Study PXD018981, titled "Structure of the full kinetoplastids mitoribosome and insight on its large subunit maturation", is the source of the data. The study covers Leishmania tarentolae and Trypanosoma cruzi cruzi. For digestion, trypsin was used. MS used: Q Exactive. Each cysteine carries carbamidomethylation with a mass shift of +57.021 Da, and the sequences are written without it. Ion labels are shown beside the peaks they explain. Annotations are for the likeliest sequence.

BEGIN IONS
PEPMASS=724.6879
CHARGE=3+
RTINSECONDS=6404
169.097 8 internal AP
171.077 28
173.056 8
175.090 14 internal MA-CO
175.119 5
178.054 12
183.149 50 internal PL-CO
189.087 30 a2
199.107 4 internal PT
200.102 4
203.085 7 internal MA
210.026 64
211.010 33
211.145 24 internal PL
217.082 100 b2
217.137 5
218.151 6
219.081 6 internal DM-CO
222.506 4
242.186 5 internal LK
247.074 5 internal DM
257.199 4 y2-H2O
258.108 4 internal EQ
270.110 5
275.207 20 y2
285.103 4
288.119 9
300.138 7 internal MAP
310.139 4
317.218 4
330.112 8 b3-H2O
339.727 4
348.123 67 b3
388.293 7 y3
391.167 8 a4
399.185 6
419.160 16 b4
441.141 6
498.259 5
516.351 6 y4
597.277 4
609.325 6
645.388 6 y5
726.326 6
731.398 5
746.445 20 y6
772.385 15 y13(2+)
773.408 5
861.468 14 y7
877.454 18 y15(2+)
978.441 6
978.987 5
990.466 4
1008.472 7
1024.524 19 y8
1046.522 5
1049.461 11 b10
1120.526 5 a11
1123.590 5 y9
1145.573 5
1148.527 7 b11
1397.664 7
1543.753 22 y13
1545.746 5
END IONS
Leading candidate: TDMAPLPTEAVYDTEQLKK with a sodium ion in place of a proton (+21.982 Da) (unlocalised) (prob. 0.90)
From protein: pyruvate dehydrogenase (acetyl-transferring) (LtaPh_1813400, A0A640KF87)
Taxon: Leishmania tarentolae